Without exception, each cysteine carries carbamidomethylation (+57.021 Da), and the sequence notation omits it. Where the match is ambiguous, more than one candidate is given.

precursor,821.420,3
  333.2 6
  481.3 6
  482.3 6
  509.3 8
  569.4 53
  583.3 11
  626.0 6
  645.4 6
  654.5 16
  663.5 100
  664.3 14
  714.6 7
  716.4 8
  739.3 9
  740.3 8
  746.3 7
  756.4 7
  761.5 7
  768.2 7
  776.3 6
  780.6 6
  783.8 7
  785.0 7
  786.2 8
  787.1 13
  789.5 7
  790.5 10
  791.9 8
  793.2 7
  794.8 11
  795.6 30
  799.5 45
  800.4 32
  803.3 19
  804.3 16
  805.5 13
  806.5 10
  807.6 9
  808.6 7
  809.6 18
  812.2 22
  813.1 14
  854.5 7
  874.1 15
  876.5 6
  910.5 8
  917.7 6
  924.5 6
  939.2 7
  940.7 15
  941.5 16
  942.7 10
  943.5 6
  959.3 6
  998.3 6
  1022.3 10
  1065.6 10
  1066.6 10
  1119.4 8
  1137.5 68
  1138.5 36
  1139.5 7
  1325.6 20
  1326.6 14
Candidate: APLAEYATPPSNLPVSDGVYSSVK
Posterior probability: 90%
Chemical formula: C111H172N26O37 | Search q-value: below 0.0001 | Residues whose order the peaks leave open: A1-E5, T8-N12, P14-V15, G18-V19, S22-K24
Annotation: {"y3": 333.2, "b5": 482.3, "y11^2": 569.4, "y5": 583.3, "y12^2": 626.0, "b6": 645.4, "b13-H2O^2": 654.5, "b13^2": 663.5, "b7": 716.4, "y7": 739.3, "b15^2": 761.5, "b8-H2O": 799.5, "y8": 854.5, "y17^2": 874.1, "b19^2": 940.7, "y9": 941.5, "y9+i": 942.7, "b20^2": 1022.3, "b21^2": 1065.6, "y11": 1137.5, "y11+i": 1138.5, "b13": 1325.6, "b13+i": 1326.6}

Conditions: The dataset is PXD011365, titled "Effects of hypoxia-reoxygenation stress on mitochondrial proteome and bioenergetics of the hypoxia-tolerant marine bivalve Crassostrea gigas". The specimen is from Magallana gigas. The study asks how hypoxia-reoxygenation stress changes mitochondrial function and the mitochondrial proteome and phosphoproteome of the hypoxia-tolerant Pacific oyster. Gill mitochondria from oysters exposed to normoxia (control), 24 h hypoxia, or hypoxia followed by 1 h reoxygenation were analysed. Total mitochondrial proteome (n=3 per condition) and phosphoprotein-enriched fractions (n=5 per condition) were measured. Experimental condition: material: gill mitochondria; extract: phosphoprotein-enriched mitochondrial proteins. The digest was prepared with trypsin. Fragments were measured at unit resolution, so match them within 0.5 m/z.